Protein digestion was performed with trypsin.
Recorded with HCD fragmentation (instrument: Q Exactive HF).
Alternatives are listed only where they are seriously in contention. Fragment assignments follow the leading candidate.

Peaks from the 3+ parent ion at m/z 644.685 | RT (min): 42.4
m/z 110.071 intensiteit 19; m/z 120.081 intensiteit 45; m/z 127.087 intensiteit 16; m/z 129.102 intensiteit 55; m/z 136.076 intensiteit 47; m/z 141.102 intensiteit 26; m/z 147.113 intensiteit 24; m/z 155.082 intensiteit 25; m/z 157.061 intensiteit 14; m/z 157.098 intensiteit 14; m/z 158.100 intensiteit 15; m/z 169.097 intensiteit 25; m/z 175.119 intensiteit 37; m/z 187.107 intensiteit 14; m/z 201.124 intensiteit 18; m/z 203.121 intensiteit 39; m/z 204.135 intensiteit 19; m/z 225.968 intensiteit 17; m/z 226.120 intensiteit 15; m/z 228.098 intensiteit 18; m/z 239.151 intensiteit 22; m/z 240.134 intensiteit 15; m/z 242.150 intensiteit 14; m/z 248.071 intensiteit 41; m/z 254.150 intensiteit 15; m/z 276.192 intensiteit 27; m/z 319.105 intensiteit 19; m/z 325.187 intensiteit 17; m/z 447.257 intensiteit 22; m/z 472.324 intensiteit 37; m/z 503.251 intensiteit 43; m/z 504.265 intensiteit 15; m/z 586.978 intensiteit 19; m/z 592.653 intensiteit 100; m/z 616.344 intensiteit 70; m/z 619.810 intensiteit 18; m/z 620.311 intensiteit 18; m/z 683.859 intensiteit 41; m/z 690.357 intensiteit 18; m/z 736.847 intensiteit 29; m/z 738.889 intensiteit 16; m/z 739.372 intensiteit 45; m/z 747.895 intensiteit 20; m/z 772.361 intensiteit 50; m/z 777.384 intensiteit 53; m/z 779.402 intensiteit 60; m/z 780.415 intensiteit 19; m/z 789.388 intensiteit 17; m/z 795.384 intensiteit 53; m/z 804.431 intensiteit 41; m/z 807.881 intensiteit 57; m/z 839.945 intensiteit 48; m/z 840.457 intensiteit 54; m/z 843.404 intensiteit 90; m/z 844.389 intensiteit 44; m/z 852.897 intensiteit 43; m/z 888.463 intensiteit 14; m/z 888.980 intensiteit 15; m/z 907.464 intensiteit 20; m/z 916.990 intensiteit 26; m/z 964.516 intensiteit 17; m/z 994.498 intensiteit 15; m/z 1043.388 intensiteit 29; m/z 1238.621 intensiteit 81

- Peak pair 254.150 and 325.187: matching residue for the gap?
  It works out to 71.037, which fits alanine (A) (residue mass 71.037).

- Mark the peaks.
  120.081 is imm. F, 129.102 is a2, 136.076 is imm. Y, 157.098 is b2, 175.119 is y1, 226.120 is int(GPA), 254.150 is b3, 325.187 is b4, 503.251 is y4, 592.653 is y15³⁺, 616.344 is y5, 619.810 is y10²⁺, 620.311 is y10²⁺ iso1, 683.859 is y11²⁺, 738.889 is y12-H2O²⁺, 739.372 is y12-NH3²⁺, 747.895 is y12²⁺, 779.402 is y6, 804.431 is y13²⁺, 839.945 is y14²⁺, 888.463 is y15²⁺, 907.464 is y7, 916.990 is y16²⁺, 994.498 is y8, 1238.621 is y10

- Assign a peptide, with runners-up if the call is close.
  1. VGPALQKPFSQYLEAQR - confident